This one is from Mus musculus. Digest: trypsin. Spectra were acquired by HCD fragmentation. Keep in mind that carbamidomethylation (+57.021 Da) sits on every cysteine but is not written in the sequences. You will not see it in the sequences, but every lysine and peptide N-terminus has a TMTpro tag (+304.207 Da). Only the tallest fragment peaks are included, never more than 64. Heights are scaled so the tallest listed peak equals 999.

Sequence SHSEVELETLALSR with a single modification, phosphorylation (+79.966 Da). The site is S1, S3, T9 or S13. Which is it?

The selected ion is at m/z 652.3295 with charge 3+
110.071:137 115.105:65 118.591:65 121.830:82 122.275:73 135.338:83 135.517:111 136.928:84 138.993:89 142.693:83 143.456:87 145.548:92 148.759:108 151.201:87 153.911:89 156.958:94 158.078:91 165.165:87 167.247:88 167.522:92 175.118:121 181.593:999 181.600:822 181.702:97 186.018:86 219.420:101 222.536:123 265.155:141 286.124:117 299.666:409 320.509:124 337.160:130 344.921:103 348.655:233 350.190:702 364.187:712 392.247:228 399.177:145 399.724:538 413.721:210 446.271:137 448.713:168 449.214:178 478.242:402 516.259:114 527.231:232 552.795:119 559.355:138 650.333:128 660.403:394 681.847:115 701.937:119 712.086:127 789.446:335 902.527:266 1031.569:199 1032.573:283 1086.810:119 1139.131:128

Localized to S3: SHS(+79.97)EVELETLALSR. It is S3, and not S1, that fits b2²⁺ at 265.155 and b1 at 392.247. y6 at 660.403, y7 at 789.446 and y8 at 902.527 can be matched with the modification on S3, but not with it on T9. When tested against y6 at 660.403, y7 at 789.446 and y8 at 902.527, the placement at S3 holds and the placement at S13 does not.

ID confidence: 98%
Peak assignments: immonium H (110.071) | y1 (175.118) | b2²⁺ (265.155) | b3-H3PO4²⁺ (299.666) | b3²⁺ (348.655) | b4-H3PO4²⁺ (364.187) | b1 (392.247) | b5-H3PO4²⁺ (413.721) | y4 (446.271) | b6-H3PO4²⁺ (478.242) | b6²⁺ (527.231) | y5 (559.355) | y6 (660.403) | y7 (789.446) | y8 (902.527) | y9 (1031.569)